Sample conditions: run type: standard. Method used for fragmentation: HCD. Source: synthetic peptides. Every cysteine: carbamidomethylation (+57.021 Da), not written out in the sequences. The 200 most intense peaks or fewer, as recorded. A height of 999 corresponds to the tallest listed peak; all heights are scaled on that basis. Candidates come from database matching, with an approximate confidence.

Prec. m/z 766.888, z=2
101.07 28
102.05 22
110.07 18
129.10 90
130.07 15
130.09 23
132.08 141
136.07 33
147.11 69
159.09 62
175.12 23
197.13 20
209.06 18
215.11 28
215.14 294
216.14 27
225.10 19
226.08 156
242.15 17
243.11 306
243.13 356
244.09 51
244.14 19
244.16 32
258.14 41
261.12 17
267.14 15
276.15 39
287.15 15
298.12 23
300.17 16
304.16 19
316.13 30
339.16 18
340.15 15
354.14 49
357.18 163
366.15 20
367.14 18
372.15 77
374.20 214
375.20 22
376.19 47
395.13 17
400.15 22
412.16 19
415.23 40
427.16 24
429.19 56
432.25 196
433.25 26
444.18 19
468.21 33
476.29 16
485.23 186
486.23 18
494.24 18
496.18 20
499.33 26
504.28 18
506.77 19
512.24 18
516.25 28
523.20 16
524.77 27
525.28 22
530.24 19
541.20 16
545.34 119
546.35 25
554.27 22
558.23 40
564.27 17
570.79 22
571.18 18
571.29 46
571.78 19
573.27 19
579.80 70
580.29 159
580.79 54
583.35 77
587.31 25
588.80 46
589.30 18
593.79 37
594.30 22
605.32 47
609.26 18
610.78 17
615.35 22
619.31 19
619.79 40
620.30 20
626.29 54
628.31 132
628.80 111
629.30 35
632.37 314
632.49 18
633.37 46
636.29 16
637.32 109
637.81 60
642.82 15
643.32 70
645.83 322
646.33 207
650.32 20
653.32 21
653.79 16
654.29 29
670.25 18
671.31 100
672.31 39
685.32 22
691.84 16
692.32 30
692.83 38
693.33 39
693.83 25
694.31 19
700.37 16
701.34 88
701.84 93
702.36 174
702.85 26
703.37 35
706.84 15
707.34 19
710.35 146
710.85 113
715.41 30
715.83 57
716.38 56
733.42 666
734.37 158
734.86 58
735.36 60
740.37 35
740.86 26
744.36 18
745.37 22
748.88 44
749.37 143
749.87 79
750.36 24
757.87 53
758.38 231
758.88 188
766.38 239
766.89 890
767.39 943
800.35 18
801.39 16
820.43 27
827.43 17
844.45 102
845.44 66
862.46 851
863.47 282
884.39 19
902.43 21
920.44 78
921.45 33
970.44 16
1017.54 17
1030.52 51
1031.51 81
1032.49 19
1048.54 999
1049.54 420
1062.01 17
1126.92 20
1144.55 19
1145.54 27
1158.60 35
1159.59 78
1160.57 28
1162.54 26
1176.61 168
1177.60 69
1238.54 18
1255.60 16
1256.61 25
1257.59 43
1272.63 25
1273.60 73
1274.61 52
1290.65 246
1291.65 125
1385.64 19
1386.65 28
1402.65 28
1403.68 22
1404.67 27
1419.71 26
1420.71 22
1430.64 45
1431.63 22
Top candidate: LENQWETSIREK
Confidence in the match: confident
Mods: none
Calculated mass: 1531.7631 Da
Bonds covered: 11 of 11
Precursor neutral mass: 1531.761 Da
Order not shown by the fragments: none
Fragment annotation:
147.11,y1 +K
276.15,y2 +E
432.25,y3 +R
545.34,y4 +I
632.37,y5 +S
733.42,y6 +T
862.46,y7 +E
1048.54,y8 +W
524.77,y8²⁺
1176.61,y9 +Q
588.80,y9²⁺
1290.65,y10 +N
645.83,y10²⁺
710.35,y11²⁺ +E
243.13,b2 +LE
357.18,b3 +N
485.23,b4 +Q
671.31,b5 +W
800.35,b6 +E
1386.65,b11
129.10,y1-H2O
130.09,y1-NH3
258.14,y2-H2O
415.23,y3-NH3
615.35,y5-NH3
715.41,y6-H2O
844.45,y7-H2O
845.44,y7-NH3
1030.52,y8-H2O
1031.51,y8-NH3
516.25,y8-NH3²⁺
1158.60,y9-H2O
1159.59,y9-NH3
579.80,y9-H2O²⁺
580.29,y9-NH3²⁺
1272.63,y10-H2O
1273.60,y10-NH3
637.32,y10-NH3²⁺
1402.65,y11-NH3
701.34,y11-H2O²⁺
701.84,y11-NH3²⁺
339.16,b3-H2O
340.15,b3-NH3
468.21,b4-NH3
654.29,b5-NH3
970.44,b8-H2O
685.32,b11-NH3²⁺
215.14,a2
643.32,a5
758.38,precursor-NH3²⁺
766.89,precursor²⁺
215.11,int. NQ-CO
226.08,int. EN-H2O
243.11,int. NQ
244.09,int. EN
298.12,int. WE-H2O
316.13,int. WE
354.14,int. ENQ-H2O
372.15,int. ENQ
429.19,int. NQW
444.18,int. QWE
558.23,int. ENQW
101.07,immonium Q
102.05,immonium E
159.09,immonium W
216.14,a2+i
244.14,b2+i
433.25,y3+i
486.23,b4+i
525.28,y8²⁺+i
546.35,y4+i
580.79,y9-NH3²⁺+i
589.30,y9²⁺+i
633.37,y5+i
646.33,y10²⁺+i
672.31,b5+i
710.85,y11²⁺+i
758.88,precursor-NH3²⁺+i
767.39,precursor²⁺+i
863.47,y7+i
1049.54,y8+i
1274.61,y10-NH3+i
1291.65,y10+i